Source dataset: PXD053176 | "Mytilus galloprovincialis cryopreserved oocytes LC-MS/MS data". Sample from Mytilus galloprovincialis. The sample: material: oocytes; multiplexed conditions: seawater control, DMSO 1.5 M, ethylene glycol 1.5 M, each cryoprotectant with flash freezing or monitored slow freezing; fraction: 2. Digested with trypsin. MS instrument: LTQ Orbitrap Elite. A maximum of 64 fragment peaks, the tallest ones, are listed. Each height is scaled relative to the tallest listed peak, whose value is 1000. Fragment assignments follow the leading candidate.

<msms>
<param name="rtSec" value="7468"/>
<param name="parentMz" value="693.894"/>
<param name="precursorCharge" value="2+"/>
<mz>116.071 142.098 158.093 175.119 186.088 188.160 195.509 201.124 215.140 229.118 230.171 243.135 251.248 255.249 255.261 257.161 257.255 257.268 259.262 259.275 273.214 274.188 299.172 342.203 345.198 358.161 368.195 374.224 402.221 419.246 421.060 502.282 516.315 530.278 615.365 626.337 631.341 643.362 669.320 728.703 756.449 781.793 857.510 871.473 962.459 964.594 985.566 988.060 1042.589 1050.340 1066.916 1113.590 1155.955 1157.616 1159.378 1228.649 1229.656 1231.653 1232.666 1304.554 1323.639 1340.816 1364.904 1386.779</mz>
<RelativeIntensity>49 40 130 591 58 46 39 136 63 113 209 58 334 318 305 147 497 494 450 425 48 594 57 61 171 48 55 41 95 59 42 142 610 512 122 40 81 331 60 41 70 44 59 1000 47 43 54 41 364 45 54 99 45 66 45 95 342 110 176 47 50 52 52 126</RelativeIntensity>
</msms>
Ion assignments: 175.119 [y(1) +R]; 274.188 [y(2) +V]; 516.315 [y(4) +IE]; 631.341 [y(5) +D]; 857.510 [y(7) +LL]; 985.566 [y(8) +Q]; 1042.589 [y(9) +G]; 345.198 [b(1) +[TMT6plex]-D]; 402.221 [b(2) +G]; 530.278 [b(3) +Q]; 643.362 [b(4) +L]; 756.449 [b(5) +L]; 871.473 [b(6) +D]; 1113.590 [b(8) +IE]; 158.093 [y(1)-NH3]; 257.161 [y(2)-NH3]; 626.337 [b(4)-NH3]; 374.224 [a(2)]; 502.282 [a(3)]; 615.365 [a(4)]; 1386.779 [precursor]; 186.088 [internal GQ]; 201.124 [internal LD-CO]; 215.140 [internal IE-CO]; 229.118 [internal LD]; 243.135 [internal IE]; 299.172 [internal GQL]; 342.203 [internal LLD]; 358.161 [internal DIE]; 230.171 [tag ion]
Possible identities: {"[TMT6plex]-DGQLLDIEVR": 0.99}
Elemental formula: C57[13C]4H104N15[15N]O20
Calculated mass: 1385.7717 Da
Explained intensity: 57%
Protein: Extended synaptotagmin-2 (MGAL_10B067209, A0A8B6FLN2)
Position in protein: 248-257
Species: Mytilus galloprovincialis
Neutral mass: 1385.773 Da
Order not fixed by the main ion series: I7-E8